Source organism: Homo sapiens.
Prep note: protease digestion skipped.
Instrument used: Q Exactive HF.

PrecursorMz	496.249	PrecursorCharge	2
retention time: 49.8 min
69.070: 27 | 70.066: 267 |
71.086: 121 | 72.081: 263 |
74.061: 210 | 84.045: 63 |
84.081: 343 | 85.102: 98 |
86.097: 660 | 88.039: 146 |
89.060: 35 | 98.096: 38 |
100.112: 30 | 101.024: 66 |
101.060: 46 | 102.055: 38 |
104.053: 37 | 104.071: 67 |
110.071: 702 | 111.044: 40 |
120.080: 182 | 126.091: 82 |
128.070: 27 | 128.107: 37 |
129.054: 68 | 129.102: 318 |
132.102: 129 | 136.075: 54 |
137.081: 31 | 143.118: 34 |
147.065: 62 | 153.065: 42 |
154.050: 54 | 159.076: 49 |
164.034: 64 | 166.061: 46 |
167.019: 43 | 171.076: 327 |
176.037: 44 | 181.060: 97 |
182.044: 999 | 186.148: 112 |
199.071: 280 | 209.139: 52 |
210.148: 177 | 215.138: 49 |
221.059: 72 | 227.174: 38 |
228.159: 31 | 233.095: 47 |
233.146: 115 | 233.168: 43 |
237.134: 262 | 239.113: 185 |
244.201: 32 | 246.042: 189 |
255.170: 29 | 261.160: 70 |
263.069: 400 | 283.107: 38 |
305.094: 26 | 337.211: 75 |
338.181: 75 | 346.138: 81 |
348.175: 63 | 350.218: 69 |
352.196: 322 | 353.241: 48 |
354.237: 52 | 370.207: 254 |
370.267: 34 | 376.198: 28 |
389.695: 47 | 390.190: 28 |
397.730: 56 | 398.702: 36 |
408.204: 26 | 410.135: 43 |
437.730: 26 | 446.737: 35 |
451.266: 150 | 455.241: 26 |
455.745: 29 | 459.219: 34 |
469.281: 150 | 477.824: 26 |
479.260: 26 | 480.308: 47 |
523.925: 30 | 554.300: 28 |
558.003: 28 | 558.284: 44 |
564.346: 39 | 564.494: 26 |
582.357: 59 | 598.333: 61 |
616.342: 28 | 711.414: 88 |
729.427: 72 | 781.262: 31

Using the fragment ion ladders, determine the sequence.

For precursor m/z 496.249 and charge 2+: neutral mass 990.483 Da.

Starting from water plus a proton (19.018), the y series reads from the C-terminus:
y1 132.102: +113.084 = L/I
y2 233.146: +101.044 = T
y3 370.207: +137.061 = H
y4 469.281: +99.074 = V
y5 582.357: +113.076 = L/I
y6 729.427: +147.070 = F
Whole peptide (MH+) minus the last y ion: 262.06 = a gap that could be D + M(+15.99), or M + M

b series, read from the N-terminus, starting from a proton (1.007):
b2 263.069: +262.062 = a gap that could be D + M(+15.99), or M + M
b3 410.135: +147.066 = F

Result: [gap 262.062]FLVHTL, incomplete where a mass is shown. L = Leu or Ile.

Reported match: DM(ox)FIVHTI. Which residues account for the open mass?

DM(ox) accounts for the 262.062 gap (calc. 262.062).
Whole peptide: calculated 990.484 Da, measured 990.483.

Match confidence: 99%
Labelled peaks: 72.081 = Imm-V, 74.061 = Imm-T, 86.097 = Imm-L/I, 88.039 = a1, 104.053 = Imm-M, 110.071 = Imm-H, 120.080 = Imm-F, 132.102 = y1, 199.071 = b2-CH4SO, 215.138 = y2-H2O, 233.146 = y2, 263.069 = b2, 338.181 = internal VHT, 346.138 = b3-CH4SO, 350.218 = internal IVH, 352.196 = y3-H2O, 370.207 = y3, 410.135 = b3, 451.266 = y4-H2O, 459.219 = b4-CH4SO, 469.281 = y4, 564.346 = y5-H2O, 582.357 = y5, 711.414 = y6-H2O, 729.427 = y6